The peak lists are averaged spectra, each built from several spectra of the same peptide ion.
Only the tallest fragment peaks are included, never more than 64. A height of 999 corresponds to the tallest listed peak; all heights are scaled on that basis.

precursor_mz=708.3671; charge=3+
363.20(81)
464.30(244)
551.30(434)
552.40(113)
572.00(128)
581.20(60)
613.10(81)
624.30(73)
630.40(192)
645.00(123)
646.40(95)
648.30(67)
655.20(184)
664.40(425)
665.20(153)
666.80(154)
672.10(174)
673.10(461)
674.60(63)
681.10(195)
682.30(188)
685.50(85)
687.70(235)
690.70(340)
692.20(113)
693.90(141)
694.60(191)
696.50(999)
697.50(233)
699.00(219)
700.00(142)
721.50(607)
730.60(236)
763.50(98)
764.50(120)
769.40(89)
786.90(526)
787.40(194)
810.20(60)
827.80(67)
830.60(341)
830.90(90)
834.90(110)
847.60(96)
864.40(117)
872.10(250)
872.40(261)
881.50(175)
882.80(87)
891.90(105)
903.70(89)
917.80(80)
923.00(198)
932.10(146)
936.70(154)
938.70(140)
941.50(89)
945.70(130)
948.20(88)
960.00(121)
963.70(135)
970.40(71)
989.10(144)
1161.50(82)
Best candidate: NNINLFEESVVTVLSTESK
Confidence: confident
Calculated monoisotopic mass: 2122.0794 Da; Intensity explained: 42%; Order not fixed by the main ion series: I3-V10
Matched peaks: y3 at 363.20; y4 at 464.30; y5 at 551.30; y5 isotope at 552.40; b10-H2O 2+ at 572.00; b10 2+ at 581.20; b11 2+ at 630.40; y6-H2O at 646.40; y6 at 664.40; b12-H2O 2+ at 672.10; b12 2+ at 681.10; b13-H2O 2+ at 721.50; b13 2+ at 730.60; y7 at 763.50; b14 2+ at 786.90; b15 2+ at 830.60; y8 at 864.40; b16-H2O 2+ at 872.10; b17-H2O 2+ at 936.70; b17 2+ at 945.70; y17 2+ at 948.20; y9 at 963.70; b18 2+ at 989.10

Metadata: Species of origin: Schizosaccharomyces pombe. Peptides were fragmented with CID. Fragments were measured at unit resolution, so match them within 0.5 m/z.